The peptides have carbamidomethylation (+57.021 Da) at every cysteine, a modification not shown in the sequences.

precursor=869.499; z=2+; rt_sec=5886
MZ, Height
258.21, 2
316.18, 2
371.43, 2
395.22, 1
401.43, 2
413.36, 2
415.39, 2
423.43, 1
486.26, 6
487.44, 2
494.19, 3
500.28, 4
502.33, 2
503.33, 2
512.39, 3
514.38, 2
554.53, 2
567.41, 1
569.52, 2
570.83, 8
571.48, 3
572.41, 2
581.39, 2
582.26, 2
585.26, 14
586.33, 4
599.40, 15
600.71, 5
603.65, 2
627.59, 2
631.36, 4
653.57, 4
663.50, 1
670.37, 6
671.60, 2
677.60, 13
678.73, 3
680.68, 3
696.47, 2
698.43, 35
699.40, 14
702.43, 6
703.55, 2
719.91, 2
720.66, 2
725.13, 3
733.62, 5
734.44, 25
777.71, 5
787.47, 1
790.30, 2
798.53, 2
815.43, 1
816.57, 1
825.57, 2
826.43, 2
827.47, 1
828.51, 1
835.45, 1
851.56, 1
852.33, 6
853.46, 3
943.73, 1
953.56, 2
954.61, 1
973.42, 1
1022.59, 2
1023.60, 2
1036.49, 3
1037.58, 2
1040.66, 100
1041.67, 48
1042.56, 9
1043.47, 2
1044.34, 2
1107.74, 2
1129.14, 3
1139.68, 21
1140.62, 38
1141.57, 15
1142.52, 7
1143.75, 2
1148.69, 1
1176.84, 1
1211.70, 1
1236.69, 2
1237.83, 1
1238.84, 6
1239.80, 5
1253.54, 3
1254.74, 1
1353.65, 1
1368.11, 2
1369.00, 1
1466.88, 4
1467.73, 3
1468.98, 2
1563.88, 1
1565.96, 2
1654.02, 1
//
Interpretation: IAWEVVPQLAETIIR
Match confidence: near certain, 99%
Competing matches: none in contention
Mods: none; Cleavages seen: 6 of 14; Observed mass: 1736.983 Da; Order not fixed by the main ion series: I1-E4, P7-L9, T12-R15
Peaks accounted for: 502.33 y4, 631.36 y5, 702.43 y6, 1040.66 y9, 1139.68 y10, 1238.84 y11, 500.28 b4, 599.40 b5, 698.43 b6, 1036.49 b9, 1023.60 y9-NH3, 571.48 a5, 670.37 a6, 699.40 b6 M+1, 703.55 y6 M+1, 1037.58 b9 M+1, 1041.67 y9 M+1, 1239.80 y11 M+1

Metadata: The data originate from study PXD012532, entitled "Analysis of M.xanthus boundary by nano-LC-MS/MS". In terms of species, the sample is from Myxococcus xanthus DK 1622. Conditions of this sample: strain: DK1622; material: colony cells from interaction zone; medium: CTT agar (1.5%); pairing: wild type with wild type (non-boundary); genotype: wild type. The digesting enzyme was trypsin. Recorded with CID fragmentation (instrument: LTQ Orbitrap Velos). The fragment scans are low resolution (about ±0.5 m/z).